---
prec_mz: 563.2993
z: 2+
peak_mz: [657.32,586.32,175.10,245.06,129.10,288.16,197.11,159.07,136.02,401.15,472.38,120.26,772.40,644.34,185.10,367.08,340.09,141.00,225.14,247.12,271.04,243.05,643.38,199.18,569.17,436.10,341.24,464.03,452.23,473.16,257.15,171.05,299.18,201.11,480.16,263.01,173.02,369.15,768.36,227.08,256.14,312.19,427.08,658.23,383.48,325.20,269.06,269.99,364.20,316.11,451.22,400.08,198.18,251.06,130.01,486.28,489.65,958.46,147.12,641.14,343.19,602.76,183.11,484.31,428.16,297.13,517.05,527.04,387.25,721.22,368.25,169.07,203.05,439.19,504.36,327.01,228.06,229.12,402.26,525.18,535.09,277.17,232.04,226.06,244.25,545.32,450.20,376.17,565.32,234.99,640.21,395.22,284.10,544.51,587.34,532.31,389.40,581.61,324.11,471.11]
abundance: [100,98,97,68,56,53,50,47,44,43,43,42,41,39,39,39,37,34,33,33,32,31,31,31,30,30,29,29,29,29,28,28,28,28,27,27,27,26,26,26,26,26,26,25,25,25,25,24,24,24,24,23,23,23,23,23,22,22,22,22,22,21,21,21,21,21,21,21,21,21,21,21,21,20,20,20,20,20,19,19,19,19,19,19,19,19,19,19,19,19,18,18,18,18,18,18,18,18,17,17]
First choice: [Ammonia-loss]-QLDEANALLR
Reliability: 99%
Close rivals: n/a
Elemental formula: C48H80N14O17; Matched intensity: 24%; Bonds covered: 8 of 9; Source protein: Rho-associated protein kinase 2 (Rock2, Q62868); Organism: Rattus norvegicus; Observed mass: 1124.584 Da; Residues the ladder does not order: Q1-L2
Peak identities: y1+ (175.10), a2+ (197.11), b2+ (225.14), y2+ (288.16), a3+ (312.19), b3+ (340.09), y3+ (401.15), b4-H2O+ or y8++ (451.22), y4+ (472.38), y5+ (586.32), y5+ isotope (587.34), y6+ (657.32), y6+ isotope (658.23), y7-H2O+ (768.36)

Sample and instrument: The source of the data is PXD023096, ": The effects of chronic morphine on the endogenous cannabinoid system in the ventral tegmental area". The biological source of the sample is Rattus norvegicus. Experimental condition: strain: Sprague Dawley; material: ventral tegmental area tissue; extract: RIPA lysate, SDS-PAGE in-gel trypsin digest. These spectra were measured on Orbitrap Fusion Lumos. Expect fragment mass errors of up to 0.5 m/z.